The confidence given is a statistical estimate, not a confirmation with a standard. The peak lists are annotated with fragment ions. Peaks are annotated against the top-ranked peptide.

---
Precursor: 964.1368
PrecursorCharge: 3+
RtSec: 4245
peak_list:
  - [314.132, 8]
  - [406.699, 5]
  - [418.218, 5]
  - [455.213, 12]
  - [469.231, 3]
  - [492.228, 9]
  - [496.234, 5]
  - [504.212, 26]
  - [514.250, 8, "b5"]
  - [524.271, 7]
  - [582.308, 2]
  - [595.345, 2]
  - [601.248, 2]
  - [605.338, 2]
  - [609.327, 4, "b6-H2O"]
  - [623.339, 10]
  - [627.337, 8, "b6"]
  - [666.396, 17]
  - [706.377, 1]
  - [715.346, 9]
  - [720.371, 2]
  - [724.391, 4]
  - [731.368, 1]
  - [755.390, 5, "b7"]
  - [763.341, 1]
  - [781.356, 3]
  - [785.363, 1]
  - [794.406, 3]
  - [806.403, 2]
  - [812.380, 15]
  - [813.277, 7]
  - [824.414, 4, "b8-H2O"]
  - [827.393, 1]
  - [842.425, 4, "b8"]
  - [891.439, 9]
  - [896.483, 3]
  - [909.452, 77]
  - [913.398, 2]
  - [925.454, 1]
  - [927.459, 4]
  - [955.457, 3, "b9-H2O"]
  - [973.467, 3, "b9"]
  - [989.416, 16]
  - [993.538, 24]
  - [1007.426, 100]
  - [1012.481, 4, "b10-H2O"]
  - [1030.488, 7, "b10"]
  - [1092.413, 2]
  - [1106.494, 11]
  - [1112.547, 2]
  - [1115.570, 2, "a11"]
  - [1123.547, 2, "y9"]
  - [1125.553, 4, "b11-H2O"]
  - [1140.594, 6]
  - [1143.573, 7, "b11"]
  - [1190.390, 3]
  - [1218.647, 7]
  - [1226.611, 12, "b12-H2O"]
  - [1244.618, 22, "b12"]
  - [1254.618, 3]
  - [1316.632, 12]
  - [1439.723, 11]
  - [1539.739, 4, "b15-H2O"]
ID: EAEALLQSMGLTPESPIVFSEYWVPP
Estimated probability: 0.90
Theoretical neutral mass: 2889.4146 Da
Backbone bonds with an ion: 9 of 25
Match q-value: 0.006
From protein: Cytoplasmic dynein 1 intermediate chain 2 (DYNC1I2, Q13409)
Taxon: Homo sapiens
Stretches of unproven order: E1-L5, P13-I17, V18-P26

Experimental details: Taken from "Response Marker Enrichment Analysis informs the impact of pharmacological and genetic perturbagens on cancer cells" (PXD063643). Sample organism: Homo sapiens. The sample: strain: P31/FUJ; material: acute myeloid leukaemia cell line cells; health: acute myeloid leukaemia; treatment: cytarabine; dose: 2 µM; time: 24 h; extract: phosphopeptide enrichment (TiO2). The peptides come from proteins digested with trypsin. Mass spectrometer: Q Exactive.